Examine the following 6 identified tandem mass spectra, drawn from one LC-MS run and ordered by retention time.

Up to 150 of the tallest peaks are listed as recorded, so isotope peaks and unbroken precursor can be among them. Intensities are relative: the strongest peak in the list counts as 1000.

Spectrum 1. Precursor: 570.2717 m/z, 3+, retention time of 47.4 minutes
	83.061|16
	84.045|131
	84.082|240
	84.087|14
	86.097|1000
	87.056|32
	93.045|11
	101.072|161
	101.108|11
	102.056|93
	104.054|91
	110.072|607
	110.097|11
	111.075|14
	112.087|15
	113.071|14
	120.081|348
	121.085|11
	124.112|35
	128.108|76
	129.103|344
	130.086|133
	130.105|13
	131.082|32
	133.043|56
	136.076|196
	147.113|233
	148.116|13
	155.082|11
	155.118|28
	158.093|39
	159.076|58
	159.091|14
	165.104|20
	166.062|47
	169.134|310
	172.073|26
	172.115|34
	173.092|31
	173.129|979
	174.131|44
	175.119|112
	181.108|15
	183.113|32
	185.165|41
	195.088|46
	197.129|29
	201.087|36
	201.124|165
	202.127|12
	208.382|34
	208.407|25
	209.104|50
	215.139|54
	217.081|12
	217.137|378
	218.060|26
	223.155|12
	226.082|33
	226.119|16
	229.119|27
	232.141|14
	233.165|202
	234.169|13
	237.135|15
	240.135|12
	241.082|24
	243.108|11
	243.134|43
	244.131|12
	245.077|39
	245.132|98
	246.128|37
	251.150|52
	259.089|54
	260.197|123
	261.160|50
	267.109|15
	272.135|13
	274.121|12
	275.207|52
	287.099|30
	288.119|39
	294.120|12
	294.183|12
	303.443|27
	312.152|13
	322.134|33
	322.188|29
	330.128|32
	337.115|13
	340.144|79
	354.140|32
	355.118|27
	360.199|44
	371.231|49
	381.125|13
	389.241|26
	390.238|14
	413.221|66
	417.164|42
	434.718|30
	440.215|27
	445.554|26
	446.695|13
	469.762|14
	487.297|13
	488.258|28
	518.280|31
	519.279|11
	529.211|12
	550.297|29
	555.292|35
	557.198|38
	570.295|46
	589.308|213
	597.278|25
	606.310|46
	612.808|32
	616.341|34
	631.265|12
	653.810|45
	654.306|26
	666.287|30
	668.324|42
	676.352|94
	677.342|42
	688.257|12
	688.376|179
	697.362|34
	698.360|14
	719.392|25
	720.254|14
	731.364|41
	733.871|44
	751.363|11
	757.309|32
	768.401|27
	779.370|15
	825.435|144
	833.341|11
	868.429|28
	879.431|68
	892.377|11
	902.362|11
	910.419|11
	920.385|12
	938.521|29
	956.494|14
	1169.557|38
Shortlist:
* TVMAHGC(cam)YLSAEELK (confidence 99%)
Theoretical neutral mass: 1707.7960 Da; Bond coverage: 11 of 14
Assignments: 84.045 = imm E-H2O, 84.082 = imm K-NH3, 86.097 = imm L/I, 101.108 = imm K, 102.056 = imm E, 104.054 = imm M, 110.072 = imm H, 111.075 = imm H isotope, 129.103 = y1-H2O, 130.086 = y1-NH3, 130.105 = y1-H2O isotope, 131.082 = int(SA-CO), 133.043 = imm C(cam), 136.076 = imm Y, 147.113 = y1, 148.116 = y1 isotope, 159.076 = int(SA), 173.092 = int(AE-CO), 173.129 = a2, 174.131 = a2 isotope, 181.108 = int(AH-CO), 183.113 = b2-H2O, 195.088 = int(HG), 201.087 = int(AE), 201.124 = b2, 202.127 = b2 isotope, 209.104 = int(AH), 215.139 = int(EL-CO), 218.060 = int(GC(cam)), 243.134 = int(EL), 260.197 = y2, 288.119 = int(SAE), 330.128 = int(AEE), 340.144 = int(MAH), 355.118 = int(HGC(cam)), 371.231 = y3-H2O, 381.125 = int(GC(cam)Y), 389.241 = y3, 417.164 = int(SAEE), 518.280 = y4, 519.279 = y4 isotope, 597.278 = b6, 653.810 = y11++, 654.306 = y11++ isotope, 676.352 = y6, 757.309 = b7, 892.377 = a8, 902.362 = b8-H2O, 920.385 = b8, 1169.557 = y10

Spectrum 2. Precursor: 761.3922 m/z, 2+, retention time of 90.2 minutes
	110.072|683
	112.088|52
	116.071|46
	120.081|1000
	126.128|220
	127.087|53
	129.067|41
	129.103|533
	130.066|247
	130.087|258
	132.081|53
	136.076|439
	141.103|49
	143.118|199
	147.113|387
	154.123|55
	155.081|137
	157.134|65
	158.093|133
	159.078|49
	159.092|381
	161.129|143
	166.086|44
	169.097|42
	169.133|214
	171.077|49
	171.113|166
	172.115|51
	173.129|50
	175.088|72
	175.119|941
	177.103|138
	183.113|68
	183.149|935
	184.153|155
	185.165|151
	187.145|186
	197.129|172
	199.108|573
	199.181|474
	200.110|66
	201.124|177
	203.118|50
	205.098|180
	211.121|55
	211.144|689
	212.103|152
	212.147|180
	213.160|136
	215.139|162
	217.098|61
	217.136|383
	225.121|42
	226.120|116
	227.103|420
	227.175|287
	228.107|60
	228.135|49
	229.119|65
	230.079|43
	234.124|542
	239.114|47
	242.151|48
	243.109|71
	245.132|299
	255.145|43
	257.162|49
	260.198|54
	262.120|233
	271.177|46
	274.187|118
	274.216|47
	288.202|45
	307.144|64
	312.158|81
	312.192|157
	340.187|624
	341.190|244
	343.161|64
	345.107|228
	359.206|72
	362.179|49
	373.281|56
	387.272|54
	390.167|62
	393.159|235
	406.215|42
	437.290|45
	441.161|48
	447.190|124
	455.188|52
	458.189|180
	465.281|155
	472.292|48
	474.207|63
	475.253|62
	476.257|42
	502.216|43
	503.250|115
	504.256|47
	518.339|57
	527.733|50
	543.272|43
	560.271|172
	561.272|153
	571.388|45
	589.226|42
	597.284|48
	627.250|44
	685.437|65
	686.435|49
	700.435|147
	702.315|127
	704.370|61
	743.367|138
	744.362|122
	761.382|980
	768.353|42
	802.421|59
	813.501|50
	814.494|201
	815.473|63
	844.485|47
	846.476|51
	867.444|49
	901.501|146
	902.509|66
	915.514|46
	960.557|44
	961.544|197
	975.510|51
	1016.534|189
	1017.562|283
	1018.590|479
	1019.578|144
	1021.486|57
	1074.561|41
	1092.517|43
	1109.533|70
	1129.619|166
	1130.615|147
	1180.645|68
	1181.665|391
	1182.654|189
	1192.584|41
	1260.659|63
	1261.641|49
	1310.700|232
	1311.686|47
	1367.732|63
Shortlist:
* NFMLDSNGELLIR (confidence 99%)
Theoretical neutral mass: 1520.7657 Da; Bond coverage: 8 of 12
Assignments: 112.088 = imm R-NH3, 120.081 = imm F, 158.093 = y1-NH3, 175.119 = y1, 234.124 = a2, 262.120 = b2, 271.177 = y2-NH3, 288.202 = y2, 393.159 = b3, 447.190 = int(MLDS), 700.435 = y6, 704.370 = y12++, 901.501 = y8, 902.509 = y8 isotope, 1016.534 = y9, 1129.619 = y10, 1130.615 = y10 isotope, 1260.659 = y11

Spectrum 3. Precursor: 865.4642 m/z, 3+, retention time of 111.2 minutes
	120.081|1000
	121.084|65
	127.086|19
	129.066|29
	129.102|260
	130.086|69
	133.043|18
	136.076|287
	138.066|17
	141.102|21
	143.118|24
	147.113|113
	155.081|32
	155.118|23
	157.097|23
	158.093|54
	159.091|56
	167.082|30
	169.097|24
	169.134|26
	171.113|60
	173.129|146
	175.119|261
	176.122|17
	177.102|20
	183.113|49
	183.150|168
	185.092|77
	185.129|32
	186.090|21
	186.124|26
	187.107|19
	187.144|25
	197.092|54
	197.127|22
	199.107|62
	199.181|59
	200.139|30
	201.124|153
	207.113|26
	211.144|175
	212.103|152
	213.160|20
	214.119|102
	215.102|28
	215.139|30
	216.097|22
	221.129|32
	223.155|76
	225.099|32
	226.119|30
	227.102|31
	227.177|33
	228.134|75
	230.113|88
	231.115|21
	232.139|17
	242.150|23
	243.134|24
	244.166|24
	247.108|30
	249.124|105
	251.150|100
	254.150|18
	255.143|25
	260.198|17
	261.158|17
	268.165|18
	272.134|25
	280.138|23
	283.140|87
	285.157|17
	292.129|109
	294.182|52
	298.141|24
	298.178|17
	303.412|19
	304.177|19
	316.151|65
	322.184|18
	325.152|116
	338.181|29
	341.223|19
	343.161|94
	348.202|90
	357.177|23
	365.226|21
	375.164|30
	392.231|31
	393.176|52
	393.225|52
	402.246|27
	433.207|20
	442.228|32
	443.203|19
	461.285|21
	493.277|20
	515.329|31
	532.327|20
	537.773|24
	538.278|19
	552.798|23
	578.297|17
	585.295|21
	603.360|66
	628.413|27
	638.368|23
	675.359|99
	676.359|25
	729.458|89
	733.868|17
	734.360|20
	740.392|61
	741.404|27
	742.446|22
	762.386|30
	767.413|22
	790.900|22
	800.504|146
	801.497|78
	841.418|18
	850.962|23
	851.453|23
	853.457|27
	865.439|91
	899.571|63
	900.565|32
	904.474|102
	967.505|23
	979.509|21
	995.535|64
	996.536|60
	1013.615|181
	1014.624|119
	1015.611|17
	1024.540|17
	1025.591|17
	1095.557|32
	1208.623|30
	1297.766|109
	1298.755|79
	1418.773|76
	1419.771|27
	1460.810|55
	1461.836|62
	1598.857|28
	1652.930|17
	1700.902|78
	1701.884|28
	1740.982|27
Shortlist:
* (ac)-ATQVEPLLPGGAPLLQAEEHGGLVR (confidence 90%)
Theoretical neutral mass: 2593.3864 Da; Bond coverage: 11 of 24
Assignments: 158.093 = y1-NH3, 175.119 = y1, 176.122 = y1 isotope, 187.107 = a2, 197.092 = b2-H2O, 215.102 = b2, 325.152 = b3-H2O, 343.161 = b3, 442.228 = b4, 638.368 = y6, 767.413 = y7, 850.962 = y17++, 967.505 = y9, 1095.557 = y10, 1208.623 = y11, 1418.773 = y13, 1419.771 = y13 isotope, 1700.902 = y17

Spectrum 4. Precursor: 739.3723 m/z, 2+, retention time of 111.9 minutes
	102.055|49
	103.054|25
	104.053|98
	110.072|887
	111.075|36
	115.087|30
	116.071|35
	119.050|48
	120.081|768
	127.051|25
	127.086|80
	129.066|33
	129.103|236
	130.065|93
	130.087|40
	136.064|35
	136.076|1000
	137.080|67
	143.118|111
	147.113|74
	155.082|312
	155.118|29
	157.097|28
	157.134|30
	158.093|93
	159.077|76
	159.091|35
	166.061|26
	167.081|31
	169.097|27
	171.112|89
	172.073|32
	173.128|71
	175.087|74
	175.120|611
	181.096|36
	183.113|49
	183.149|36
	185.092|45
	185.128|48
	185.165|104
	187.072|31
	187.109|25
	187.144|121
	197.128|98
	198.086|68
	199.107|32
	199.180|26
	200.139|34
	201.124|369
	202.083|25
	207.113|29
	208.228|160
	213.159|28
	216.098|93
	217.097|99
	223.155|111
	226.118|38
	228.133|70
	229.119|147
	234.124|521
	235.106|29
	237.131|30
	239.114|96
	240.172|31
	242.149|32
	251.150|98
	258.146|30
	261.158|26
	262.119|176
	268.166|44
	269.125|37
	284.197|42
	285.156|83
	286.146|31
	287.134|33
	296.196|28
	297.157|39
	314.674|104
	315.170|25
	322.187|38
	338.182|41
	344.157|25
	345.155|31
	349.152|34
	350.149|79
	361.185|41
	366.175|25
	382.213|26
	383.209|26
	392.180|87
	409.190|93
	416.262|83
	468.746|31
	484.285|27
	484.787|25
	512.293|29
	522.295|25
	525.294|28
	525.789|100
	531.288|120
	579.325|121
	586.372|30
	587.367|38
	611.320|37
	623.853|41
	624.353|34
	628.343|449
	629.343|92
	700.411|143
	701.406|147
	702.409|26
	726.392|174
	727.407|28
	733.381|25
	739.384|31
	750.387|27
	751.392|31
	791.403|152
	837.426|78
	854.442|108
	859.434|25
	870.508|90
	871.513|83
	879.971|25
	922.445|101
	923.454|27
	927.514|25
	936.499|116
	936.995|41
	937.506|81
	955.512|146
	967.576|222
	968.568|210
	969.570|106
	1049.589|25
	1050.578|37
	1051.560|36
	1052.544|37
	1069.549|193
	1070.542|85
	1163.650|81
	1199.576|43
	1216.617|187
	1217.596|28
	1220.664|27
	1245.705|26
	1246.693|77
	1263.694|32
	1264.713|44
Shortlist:
* NFFNTQFGSLFR (confidence 99%)
Theoretical neutral mass: 1476.7150 Da; Bond coverage: 9 of 11
Assignments: 120.081 = imm F, 158.093 = y1-NH3, 175.120 = y1, 234.124 = a2, 258.146 = int(GSL), 262.119 = b2, 322.187 = y2, 344.157 = int(NTQ), 409.190 = b3, 522.295 = y4, 579.325 = y5, 726.392 = y6, 837.426 = y7-NH3, 854.442 = y7, 955.512 = y8, 1069.549 = y9, 1070.542 = y9 isotope, 1199.576 = y10-NH3, 1216.617 = y10

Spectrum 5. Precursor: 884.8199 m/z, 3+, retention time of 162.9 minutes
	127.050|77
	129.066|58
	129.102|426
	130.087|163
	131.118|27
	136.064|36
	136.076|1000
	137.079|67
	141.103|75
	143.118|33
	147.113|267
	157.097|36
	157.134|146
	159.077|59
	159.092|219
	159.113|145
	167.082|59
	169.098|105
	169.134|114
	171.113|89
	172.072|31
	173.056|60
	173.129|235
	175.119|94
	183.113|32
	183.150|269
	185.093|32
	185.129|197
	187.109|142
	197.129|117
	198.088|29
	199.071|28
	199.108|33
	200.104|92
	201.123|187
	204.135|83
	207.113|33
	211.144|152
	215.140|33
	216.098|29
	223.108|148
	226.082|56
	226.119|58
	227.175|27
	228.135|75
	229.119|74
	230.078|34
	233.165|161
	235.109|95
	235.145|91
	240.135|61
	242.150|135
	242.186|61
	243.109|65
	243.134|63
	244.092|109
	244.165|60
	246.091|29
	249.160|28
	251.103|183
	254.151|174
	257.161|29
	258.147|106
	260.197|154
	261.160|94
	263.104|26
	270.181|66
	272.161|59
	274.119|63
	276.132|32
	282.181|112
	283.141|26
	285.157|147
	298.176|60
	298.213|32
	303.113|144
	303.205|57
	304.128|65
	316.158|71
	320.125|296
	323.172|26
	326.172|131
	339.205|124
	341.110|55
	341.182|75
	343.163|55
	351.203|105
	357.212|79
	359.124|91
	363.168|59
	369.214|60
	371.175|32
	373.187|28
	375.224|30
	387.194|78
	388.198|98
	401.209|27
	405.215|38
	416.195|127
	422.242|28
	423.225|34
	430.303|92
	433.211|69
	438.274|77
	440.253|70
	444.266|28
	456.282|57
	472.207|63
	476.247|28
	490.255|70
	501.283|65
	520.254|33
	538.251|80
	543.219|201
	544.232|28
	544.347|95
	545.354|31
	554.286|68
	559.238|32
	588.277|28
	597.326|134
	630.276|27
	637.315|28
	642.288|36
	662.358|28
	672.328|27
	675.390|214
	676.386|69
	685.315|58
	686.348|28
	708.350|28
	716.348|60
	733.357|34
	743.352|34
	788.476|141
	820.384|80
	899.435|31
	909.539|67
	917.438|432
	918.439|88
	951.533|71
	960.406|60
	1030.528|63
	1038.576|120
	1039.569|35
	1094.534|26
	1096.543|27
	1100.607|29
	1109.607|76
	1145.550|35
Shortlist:
* SVLGVLSGLTVPIASIDIPSGWDVEK (confidence 90%)
Theoretical neutral mass: 2651.4422 Da; Bond coverage: 11 of 25
Assignments: 129.102 = y1-H2O, 130.087 = y1-NH3, 147.113 = y1, 159.092 = imm W, 159.113 = a2, 169.098 = b2-H2O, 187.109 = b2, 254.151 = int(GLT-H2O), 258.147 = y2-H2O, 270.181 = int(VLG), 272.161 = int(GLT), 282.181 = b3-H2O, 298.176 = int(TVP), 326.172 = int(DIP), 339.205 = b4-H2O, 357.212 = b4, 369.214 = int(PIAS), 375.224 = y3, 438.274 = b5-H2O, 456.282 = b5, 490.255 = y4, 543.219 = int(PSGWD), 597.326 = int(PIASID), 642.288 = int(PSGWDV), 733.357 = y6, 820.384 = y7, 899.435 = y8-H2O, 909.539 = b10-H2O, 917.438 = y8, 918.439 = y8 isotope, 1030.528 = y9, 1145.550 = y10

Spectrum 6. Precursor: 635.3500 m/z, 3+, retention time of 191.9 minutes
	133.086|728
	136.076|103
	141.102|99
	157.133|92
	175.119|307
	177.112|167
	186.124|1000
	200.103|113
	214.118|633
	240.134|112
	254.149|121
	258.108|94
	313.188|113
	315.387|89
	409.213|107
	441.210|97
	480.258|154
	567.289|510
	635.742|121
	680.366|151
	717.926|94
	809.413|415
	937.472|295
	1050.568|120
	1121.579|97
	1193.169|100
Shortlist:
* NVVASLAQALQELSASFR (confidence 99%)
Theoretical neutral mass: 1903.0163 Da; Bond coverage: 11 of 17
Assignments: 175.119 = y1, 186.124 = a2, 200.103 = int(AQ), 214.118 = b2, 258.108 = int(QE), 313.188 = b3, 409.213 = y3, 480.258 = y4, 567.289 = y5, 680.366 = y6, 809.413 = y7, 937.472 = y8, 1050.568 = y9, 1121.579 = y10

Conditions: This one is from Felis catus. Sample conditions: material: brain tissue; health: healthy. The proteins had been digested by trypsin. The instrument in this experiment was Q Exactive HF; ions were fragmented by HCD.